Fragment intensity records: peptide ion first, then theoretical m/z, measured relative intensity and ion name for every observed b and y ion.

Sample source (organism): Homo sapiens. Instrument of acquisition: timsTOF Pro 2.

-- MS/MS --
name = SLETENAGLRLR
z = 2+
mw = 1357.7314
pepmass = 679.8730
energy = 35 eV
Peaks
288.203=89 = y2
431.214=100 = b4
444.304=27 = y3
560.256=72 = b5
685.447=77 = y6
745.336=16 = b7
799.490=43 = y7
928.532=61 = y8
1029.580=32 = y9
1158.623=44 = y10
1184.627=13 = b11

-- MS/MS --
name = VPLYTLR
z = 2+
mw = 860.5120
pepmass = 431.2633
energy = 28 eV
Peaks
288.203=6 = y2
389.251=16 = y3
552.314=81 = y4
665.398=100 = y5
762.451=37 = y6

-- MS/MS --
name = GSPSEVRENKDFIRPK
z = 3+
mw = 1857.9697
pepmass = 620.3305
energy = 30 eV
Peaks
388.227=52 = y6^2
400.267=40 = y3
452.274=30 = y7^2
458.188=31 = b5
513.351=33 = y4
600.286=42 = b11^2
651.867=33 = y10^2
660.419=7 = y5
673.820=24 = b12^2
701.402=5 = y11^2
713.358=21 = b7
765.923=48 = y12^2
775.446=39 = y6
809.439=65 = y13^2
842.400=5 = b8
857.965=100 = y14^2